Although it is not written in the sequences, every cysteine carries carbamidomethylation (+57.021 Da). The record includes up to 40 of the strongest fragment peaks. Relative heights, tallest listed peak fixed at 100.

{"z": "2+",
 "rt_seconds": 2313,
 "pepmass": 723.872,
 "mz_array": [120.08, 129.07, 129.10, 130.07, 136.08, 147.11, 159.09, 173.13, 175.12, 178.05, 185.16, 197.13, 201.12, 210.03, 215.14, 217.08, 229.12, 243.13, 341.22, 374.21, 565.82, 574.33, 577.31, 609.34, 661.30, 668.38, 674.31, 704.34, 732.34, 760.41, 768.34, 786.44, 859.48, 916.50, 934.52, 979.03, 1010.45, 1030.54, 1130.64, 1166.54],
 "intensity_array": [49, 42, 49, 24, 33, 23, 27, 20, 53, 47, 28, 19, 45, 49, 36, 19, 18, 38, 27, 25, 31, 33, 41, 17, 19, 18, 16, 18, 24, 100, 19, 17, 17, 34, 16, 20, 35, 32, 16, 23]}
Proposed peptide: ISSENGVWSIAAGR [99%]
Elemental formula: C62H99N19O21; Matched intensity: 32%; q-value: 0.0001; Source protein: Alsin (ALS2, Q96Q42); Position in protein: 606-619; Organism: Homo sapiens; Neutral mass: 1445.729 Da; Order not fixed by the main ion series: I1-S2, S3-E4, S9-I10, A11-G13
Ions assigned:
- imm. W, 159.09
- a2, 173.13
- y1, 175.12
- b2, 201.12
- y4, 374.21
- y6, 574.33
- y7, 760.41
- y8, 859.48
- y9, 916.50
- y10, 1030.54
Probable second peptide in the scan: ECPSDECGAGVFMASHFDR, 3+, precursor 724.63. Ions: y5 661.30, y6 732.34, y8 1010.45, y10 1166.54

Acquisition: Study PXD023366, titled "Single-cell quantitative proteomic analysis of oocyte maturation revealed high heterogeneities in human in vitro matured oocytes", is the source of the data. Sampled organism(s): Homo sapiens. The peptides come from proteins digested with trypsin. Instrument = Q Exactive HF; fragmentation = HCD.